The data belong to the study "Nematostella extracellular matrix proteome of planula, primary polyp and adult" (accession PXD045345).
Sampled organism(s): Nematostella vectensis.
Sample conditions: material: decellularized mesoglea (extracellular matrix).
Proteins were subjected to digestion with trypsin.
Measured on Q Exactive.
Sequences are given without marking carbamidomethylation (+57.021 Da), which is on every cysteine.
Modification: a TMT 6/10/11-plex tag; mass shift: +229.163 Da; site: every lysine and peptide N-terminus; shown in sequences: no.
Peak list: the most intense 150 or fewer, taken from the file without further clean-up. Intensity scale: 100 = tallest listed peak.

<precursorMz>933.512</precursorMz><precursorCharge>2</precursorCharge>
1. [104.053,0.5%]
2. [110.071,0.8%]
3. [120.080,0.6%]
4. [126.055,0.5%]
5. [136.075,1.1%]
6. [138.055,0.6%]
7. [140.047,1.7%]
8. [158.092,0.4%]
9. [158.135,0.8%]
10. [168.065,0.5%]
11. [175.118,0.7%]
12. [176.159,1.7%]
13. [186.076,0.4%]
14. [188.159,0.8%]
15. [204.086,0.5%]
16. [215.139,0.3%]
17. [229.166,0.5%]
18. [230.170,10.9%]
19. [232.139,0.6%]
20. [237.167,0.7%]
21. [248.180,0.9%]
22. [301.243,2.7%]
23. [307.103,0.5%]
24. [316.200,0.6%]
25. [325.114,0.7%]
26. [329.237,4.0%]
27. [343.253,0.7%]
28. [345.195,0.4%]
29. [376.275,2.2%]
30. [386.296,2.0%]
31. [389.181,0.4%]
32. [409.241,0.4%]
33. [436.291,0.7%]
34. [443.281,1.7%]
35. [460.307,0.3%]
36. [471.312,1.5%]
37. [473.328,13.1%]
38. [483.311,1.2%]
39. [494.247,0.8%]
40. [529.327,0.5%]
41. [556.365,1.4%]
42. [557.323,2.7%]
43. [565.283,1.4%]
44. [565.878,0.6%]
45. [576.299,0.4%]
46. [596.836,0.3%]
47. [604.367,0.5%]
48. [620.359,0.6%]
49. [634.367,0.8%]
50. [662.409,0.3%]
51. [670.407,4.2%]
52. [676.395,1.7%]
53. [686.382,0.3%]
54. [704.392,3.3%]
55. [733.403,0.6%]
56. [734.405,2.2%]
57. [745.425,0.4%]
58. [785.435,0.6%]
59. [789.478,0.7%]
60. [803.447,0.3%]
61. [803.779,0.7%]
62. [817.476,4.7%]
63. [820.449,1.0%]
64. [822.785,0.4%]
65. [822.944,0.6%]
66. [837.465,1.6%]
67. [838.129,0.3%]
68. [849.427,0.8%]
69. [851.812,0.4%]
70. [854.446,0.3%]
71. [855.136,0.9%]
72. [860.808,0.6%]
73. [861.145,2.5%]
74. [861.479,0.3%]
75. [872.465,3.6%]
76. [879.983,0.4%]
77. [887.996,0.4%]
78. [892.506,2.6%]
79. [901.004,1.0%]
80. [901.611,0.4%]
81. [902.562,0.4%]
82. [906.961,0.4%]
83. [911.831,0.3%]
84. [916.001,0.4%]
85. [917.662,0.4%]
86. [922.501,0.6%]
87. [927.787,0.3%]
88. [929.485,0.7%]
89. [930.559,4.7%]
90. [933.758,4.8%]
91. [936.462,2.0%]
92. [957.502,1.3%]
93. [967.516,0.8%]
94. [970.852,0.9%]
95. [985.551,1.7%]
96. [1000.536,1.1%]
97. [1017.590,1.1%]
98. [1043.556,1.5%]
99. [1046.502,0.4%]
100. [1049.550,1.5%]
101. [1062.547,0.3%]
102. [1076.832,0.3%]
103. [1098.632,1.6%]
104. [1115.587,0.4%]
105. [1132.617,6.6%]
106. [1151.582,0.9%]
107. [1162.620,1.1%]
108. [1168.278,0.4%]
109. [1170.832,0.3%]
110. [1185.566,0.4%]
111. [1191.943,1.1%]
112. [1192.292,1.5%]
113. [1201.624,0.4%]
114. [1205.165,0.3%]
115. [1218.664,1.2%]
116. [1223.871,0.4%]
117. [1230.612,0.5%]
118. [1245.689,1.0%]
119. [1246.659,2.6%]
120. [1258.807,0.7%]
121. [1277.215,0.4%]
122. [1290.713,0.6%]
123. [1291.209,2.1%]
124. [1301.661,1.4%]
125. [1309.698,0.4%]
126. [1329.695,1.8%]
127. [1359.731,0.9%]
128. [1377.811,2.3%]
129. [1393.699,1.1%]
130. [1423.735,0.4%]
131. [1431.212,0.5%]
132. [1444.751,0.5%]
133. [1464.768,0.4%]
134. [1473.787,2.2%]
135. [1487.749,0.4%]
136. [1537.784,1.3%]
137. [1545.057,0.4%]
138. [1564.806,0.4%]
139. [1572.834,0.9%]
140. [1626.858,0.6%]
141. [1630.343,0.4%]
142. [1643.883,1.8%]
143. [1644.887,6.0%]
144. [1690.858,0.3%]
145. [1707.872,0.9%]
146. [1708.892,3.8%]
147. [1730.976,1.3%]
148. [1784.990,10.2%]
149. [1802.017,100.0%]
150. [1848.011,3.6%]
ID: VNNFLLSDNM(+15.99)PK [firm]
PTMs: oxidation on M10
Molecular formula: C77[13C]8H138N18[15N]2O24S
Theoretical neutral mass: 1865.0123 Da
Cleavages seen: 11 of 11
Protein's organism: Nematostella vectensis
Measured neutral mass: 1865.009 Da
Annotation: 104.05 is immonium M, 120.08 is immonium F, 230.17 is intact tag, 301.24 is a1, 329.24 is b1, 376.28 is y1, 443.28 is b2, 473.33 is y2, 529.33 is a3, 556.37 is y3-CH4SO, 557.32 is b3, 620.36 is y3, 670.41 is y4-CH4SO, 676.40 is a4, 686.38 is b4-H2O, 704.39 is b4, 734.41 is y4, 785.44 is y5-CH4SO, 789.48 is a5, 817.48 is b5, 849.43 is y5, 872.47 is y6-CH4SO, 902.56 is a6, 930.56 is b6, 936.46 is y6, 985.55 is y7-CH4SO, 1017.59 is b7, 1049.55 is y7, 1098.63 is y8-CH4SO, 1115.59 is b8-NH3, 1132.62 is b8, 1218.66 is a9, 1246.66 is b9, 1309.70 is y9, 1329.70 is b10-CH4SO, 1393.70 is b10, 1423.74 is y10, 1473.79 is y11-CH4SO, 1537.78 is y11